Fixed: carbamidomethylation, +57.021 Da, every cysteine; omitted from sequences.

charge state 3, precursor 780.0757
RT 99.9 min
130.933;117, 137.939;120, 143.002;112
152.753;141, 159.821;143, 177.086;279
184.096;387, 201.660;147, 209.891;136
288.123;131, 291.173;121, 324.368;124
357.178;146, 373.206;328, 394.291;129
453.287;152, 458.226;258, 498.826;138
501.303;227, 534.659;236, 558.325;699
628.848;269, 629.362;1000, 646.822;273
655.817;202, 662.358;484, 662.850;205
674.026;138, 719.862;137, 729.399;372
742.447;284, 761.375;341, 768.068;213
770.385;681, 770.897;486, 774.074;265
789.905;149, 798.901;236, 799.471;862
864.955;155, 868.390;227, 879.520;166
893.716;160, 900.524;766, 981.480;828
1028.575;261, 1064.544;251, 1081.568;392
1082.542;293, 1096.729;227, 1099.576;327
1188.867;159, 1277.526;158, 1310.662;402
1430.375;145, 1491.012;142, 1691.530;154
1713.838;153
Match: EM[Oxidation]LNHNLITK[Succinyl]QTGIAGKPVSA
ID confidence: probable, 90%
Mass error: +2.3 ppm
Backbone bonds with an ion: 12 of 20
Source protein: Succinate--CoA ligase [ADP-forming] subunit beta, mitochondrial (LSC2, P53312)
Position in protein: 112-132
Specificity: one end was not made by the enzyme
Identified fragments: 177.086 is y2; 357.178 is internal K[Succinyl]Q; 373.206 is y4; 458.226 is internal TK[Succinyl]Q; 501.303 is y5; 558.325 is y6; 628.848 is y12^2+; 629.362 is y7; 646.822 is b10-H2O^2+; 655.817 is b10^2+; 719.862 is b11^2+; 742.447 is y8; 761.375 is b12-H2O^2+; 770.385 is b12^2+; 774.074 is precursor-H2O^3+; 798.901 is b13^2+; 799.471 is y9; 868.390 is b7; 900.524 is y10; 981.480 is b8; 1028.575 is y11; 1081.568 is b19^2+; 1082.542 is b9; 1310.662 is b10

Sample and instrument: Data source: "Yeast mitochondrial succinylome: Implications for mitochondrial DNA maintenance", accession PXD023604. The sample was obtained from Saccharomyces cerevisiae. Experimental condition: material: mitochondria (mitoplasts); genotype: wild type; extract: anti-succinyllysine enrichment. Protein cleavage by trypsin. The spectra come from LTQ Orbitrap Elite, and fragmentation was by HCD.